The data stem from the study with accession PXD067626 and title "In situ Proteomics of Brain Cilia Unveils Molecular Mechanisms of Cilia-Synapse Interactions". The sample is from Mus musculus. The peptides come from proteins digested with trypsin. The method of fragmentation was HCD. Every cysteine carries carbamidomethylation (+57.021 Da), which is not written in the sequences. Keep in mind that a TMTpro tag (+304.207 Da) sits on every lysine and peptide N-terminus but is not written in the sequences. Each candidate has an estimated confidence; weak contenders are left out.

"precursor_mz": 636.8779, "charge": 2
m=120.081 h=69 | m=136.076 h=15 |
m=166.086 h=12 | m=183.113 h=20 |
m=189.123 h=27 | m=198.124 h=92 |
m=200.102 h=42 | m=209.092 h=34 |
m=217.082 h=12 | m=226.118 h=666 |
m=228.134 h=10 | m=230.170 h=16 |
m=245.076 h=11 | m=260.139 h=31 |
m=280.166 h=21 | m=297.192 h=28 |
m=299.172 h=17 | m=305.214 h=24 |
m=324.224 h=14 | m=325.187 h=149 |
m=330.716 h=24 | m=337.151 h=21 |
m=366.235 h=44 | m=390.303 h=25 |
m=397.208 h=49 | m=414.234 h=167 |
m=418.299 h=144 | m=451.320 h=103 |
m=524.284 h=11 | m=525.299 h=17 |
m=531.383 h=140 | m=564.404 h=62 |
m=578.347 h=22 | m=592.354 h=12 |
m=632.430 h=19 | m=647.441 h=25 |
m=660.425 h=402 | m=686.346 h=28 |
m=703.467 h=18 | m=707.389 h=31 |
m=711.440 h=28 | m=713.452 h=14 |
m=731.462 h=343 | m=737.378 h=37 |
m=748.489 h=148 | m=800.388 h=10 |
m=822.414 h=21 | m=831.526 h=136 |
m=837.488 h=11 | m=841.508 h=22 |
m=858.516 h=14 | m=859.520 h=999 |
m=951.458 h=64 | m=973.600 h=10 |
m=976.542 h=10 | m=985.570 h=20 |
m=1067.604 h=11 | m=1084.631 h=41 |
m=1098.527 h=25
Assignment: LLEAQPQVA [high, 99%]
Mods: only the fixed ones
Monoisotopic mass: 1271.7410 Da
Error: +0.2 ppm
Matched intensity: 77%
Bond coverage: 6 of 8
Protein match: EH domain-binding protein 1 (Ehbp1, Q69ZW3)
Location: 957-965
Order taken from the database: P6-Q7, V8-A9
Annotated peaks:
| m/z | ion |
|---|---|
| 189.123 | y(2) |
| 198.124 | QP-CO internal |
| 200.102 | AQ internal |
| 226.118 | QP internal |
| 228.134 | QV internal |
| 299.172 | y(3)-H2O |
| 305.214 | cleaved tag |
| 325.187 | PQV internal |
| 390.303 | a(1) |
| 397.208 | y(4)-NH3 |
| 414.234 | y(4) |
| 418.299 | b(1) |
| 531.383 | b(2) |
| 632.430 | a(3) |
| 660.425 | b(3) |
| 703.467 | a(4) |
| 713.452 | b(4)-H2O |
| 731.462 | b(4) |
| 831.526 | a(5) |
| 841.508 | b(5)-H2O |
| 859.520 | b(5) |
| 1067.604 | b(7)-NH3 |
| 1084.631 | b(7) |